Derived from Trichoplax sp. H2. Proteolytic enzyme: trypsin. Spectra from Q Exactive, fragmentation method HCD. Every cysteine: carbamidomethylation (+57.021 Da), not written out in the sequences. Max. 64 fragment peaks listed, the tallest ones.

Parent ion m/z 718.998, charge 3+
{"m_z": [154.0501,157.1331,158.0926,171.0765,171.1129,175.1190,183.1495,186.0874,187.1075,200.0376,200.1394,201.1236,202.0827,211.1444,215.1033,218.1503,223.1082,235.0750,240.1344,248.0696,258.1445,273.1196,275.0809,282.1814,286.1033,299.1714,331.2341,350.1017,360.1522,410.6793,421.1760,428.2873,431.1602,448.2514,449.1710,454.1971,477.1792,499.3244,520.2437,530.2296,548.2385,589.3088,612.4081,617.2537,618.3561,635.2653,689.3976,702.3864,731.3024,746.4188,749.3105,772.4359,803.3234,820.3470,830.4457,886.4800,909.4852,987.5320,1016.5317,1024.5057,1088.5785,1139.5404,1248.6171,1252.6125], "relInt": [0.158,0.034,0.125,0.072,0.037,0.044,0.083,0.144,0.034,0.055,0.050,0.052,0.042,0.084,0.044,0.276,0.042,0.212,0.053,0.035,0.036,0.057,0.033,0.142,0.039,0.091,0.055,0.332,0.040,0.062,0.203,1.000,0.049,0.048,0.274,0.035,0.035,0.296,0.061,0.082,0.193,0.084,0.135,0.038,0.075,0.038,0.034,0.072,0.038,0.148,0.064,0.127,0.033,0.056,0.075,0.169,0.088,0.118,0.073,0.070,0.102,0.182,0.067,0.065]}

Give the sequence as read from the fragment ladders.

Since the precursor at m/z 718.998 has charge 3+, its neutral mass is 2153.972 Da.

y ladder as read from the C-terminus, with water plus a proton (19.018) as the base:
y2 218.1503: +199.1325 = possibly A + K (order not shown)
y3 331.2341: +113.0838 = L/I
y4 428.2873: +97.0532 = P
y5 499.3244: +71.0371 = A
y6 612.4081: +113.0837 = L/I
y7 772.4359: +160.0278 = C(+57.02)
y8 886.4800: +114.0441 = N
y9 987.5320: +101.0520 = T
y10 1088.5785: +101.0465 = T
y11 1248.6171: +160.0386 = C(+57.02)
What remains between the final y ion and the whole peptide (MH+)? 906.36 = a gap, left open

Here is the b series, read from the N-terminus and starting from a proton (1.007):
b2 235.0750: +234.0677 = possibly M(+15.99) + S (order not shown)
b3 350.1017: +115.0267 = D
b4 449.1710: +99.0693 = V
b5 548.2385: +99.0675 = V
b6 635.2653: +87.0268 = S
b7 749.3105: +114.0452 = N
b8 820.3470: +71.0365 = A

Given the precursor mass, the b ion at 820.3470 and the y ion at 1248.6171 break bonds that are 87.02 apart: S

From these steps alone: [234.0677]DVVSNASCTTNCLAPL[199.1325]. Read L as L or I.

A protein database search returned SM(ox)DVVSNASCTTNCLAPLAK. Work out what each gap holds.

Gap 234.0677 -> SM(ox) (234.067)
Gap 199.1325 -> AK (199.132)
Calculated mass 2153.976 Da; observed 2153.972 Da.

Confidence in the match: confident
Fragment matches: y4 at 428.2873, b3 at 350.1017, y5 at 499.3244, y2 at 218.1503, b4 at 449.1710, b2 at 235.0750, a4 at 421.1760, b5 at 548.2385, y8 at 886.4800, int(NA) at 186.0874, int(LAP) at 282.1814, y6 at 612.4081, y7 at 772.4359, int(NA-CO) at 158.0926, y9 at 987.5320, y10 at 1088.5785, int(PL) at 211.1444, int(PL-CO) at 183.1495, b5-H2O at 530.2296, b2-CH4SO at 171.0765, y11 at 1248.6171, b7 at 749.3105, a5 at 520.2437, int(SNA) at 273.1196, b8 at 820.3470, y3 at 331.2341, y2-NH3 at 201.1236, y2-H2O at 200.1394, b4-H2O at 431.1602, int(DV) at 215.1033, int(SN) at 202.0827, int(SNAS) at 360.1522, b3-CH4SO at 286.1033, b6-H2O at 617.2537, b6 at 635.2653, b7-H2O at 731.3024, int(CTTN) at 477.1792, int(SC) at 248.0696, int(VS) at 187.1075, int(NC) at 275.0809, b8-NH3 at 803.3234